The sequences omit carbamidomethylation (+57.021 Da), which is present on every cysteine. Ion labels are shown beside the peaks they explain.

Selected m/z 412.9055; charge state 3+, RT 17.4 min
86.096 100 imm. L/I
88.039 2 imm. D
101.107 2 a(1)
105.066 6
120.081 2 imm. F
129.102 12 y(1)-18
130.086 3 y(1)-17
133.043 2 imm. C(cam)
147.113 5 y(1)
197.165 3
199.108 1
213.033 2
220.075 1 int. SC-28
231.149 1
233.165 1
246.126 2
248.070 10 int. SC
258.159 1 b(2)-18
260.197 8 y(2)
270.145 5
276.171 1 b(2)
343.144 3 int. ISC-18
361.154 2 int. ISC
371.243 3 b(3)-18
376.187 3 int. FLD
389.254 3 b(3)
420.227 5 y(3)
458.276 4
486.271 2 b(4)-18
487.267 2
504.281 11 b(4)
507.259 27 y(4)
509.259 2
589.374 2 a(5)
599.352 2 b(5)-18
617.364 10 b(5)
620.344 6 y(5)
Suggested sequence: KFLDIISCLK (very strong)
Calculated monoisotopic mass: 1235.6948 Da
Error: -0.1 ppm
Intensity explained: 88%
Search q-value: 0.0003
Protein match: Beta sliding clamp (dnaN, O25242)
Species: Helicobacter pylori
Observed mass: 1235.695 Da

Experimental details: Sample conditions: organism: Helicobacter pylori. Peptides were generated by digestion with trypsin.